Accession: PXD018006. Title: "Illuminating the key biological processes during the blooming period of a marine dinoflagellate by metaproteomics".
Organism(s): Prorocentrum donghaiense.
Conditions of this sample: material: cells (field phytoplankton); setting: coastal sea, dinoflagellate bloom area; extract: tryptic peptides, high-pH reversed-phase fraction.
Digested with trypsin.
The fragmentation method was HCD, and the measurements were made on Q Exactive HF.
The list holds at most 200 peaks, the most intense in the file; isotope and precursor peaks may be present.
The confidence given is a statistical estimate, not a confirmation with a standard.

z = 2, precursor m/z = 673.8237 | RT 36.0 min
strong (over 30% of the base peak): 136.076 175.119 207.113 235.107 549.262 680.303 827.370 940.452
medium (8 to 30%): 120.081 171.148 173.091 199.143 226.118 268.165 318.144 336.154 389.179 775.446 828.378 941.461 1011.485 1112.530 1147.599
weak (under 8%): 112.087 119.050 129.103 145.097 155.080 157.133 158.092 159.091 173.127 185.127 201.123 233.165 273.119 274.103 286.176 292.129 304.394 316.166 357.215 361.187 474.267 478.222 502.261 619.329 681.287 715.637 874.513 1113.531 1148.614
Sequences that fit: {"YATALFMATSDR": "99%"}
Mods: none; Chemical formula: C59H91N15O19S; Theoretical neutral mass: 1345.6336 Da; Precursor mass error: -0.6 ppm; Bond coverage: 8 of 11; Protein match: Uncharacterized protein (PCOR1329_LOCUS84160, A0ABN9YAU3); Neutral mass: 1345.633 Da
Peak assignments: R-NH3 immonium 112.087, F immonium 120.081, Y immonium 136.076, internal AT-CO 145.097, internal AT-H2O 155.080, internal AL-CO 157.133, y1-NH3 158.092, internal AT 173.091, y1 175.119, internal AL 185.127, a2 207.113, b2 235.107, internal TAL-H2O 268.165, y2-NH3 273.119, internal TAL 286.176, b3-H2O 318.144, b3 336.154, b4-H2O 389.179, y4 478.222, b5-H2O 502.261, y5 549.262, y6 680.303, y7 827.370, y7 isotope 828.378, y8 940.452, y8 isotope 941.461, y9 1011.485, y10 1112.530, y10 isotope 1113.531